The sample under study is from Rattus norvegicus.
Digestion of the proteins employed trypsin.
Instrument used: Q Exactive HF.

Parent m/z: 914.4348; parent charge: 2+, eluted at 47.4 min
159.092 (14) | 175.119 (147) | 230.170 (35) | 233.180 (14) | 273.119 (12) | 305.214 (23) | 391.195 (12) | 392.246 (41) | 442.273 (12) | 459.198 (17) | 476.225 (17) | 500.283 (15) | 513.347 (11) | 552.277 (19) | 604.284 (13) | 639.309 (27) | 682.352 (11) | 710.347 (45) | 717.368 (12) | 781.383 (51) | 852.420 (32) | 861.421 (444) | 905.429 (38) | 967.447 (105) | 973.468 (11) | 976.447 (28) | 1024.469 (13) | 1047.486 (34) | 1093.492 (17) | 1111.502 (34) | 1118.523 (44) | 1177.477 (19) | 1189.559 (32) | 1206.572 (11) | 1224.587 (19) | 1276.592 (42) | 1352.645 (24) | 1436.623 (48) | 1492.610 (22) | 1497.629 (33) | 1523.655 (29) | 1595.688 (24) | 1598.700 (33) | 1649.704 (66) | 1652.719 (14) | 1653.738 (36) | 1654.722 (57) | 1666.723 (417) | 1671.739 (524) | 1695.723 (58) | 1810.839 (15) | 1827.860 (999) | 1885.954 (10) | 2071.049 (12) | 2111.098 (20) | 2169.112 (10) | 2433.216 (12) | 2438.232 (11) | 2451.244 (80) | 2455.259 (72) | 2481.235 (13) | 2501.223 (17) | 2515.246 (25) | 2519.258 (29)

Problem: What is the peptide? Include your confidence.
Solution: (+304.21)-SC(+57.02)SAAADGSLQWDR, probability 0.99

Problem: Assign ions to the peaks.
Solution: 159.092: W immonium, 175.119: y1, 273.119: y2-NH3, 305.214: intact tag, 392.246: b1, 459.198: y3-NH3, 476.225: y3, 552.277: b2, 604.284: y4, 639.309: b3, 682.352: a4, 710.347: b4, 717.368: y5, 781.383: b5, 852.420: b6, 861.421: y7, 905.429: p-H2O²⁺, 967.447: b7, 976.447: y8, 1024.469: b8, 1047.486: y9, 1093.492: b9-H2O, 1111.502: b9, 1118.523: y10, 1189.559: y11, 1206.572: b10-H2O, 1224.587: b10, 1276.592: y12, 1352.645: b11, 1436.623: y13, 1653.738: b13, 1827.860: p

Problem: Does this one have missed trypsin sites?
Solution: Missed sites: 0.

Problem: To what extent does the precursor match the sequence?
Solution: Error in ppm: +0.5 (calculated m/z 914.4344).